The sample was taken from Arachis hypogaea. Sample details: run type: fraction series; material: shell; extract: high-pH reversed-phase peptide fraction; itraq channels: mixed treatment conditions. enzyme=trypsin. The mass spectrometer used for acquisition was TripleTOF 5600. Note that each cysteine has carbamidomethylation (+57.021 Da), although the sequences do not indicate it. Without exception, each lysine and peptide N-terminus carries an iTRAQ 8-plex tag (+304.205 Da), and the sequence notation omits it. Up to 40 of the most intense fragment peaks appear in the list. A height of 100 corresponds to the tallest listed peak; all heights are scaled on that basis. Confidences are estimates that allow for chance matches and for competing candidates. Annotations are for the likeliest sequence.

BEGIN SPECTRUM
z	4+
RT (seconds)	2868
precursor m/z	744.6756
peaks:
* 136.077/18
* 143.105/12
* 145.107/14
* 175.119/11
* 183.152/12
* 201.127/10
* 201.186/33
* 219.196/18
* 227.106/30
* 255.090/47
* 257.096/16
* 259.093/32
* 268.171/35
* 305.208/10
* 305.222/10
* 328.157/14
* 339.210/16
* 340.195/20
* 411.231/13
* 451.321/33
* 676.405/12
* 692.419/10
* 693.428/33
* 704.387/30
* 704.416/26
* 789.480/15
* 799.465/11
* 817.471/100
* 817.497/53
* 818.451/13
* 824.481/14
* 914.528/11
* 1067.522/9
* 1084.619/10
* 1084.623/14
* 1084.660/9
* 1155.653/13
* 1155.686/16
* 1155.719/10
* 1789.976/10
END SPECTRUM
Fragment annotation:
| m/z | ion |
|---|---|
| 451.321 | y1+ +K |
| 693.428 | y3+ +NQ |
| 704.387 | b5+ |
| 817.471 | b6+ +L |
| 914.528 | b7+ +P |
| 1084.623 | b9+ +LG |
| 1155.653 | b10+ +A |
| 676.405 | y3-NH3+ |
| 799.465 | b6-H2O+ |
| 789.480 | a6+ |
Peptide: GIGN[Deamidated]GLPLGAVVTTPEIASVMNQK (high)
Precursor mass error: +3.7 ppm | Observed mass: 2974.673 Da | Residues the ladder does not order: G1-G5, L8-G9, V11-M21, N22-Q23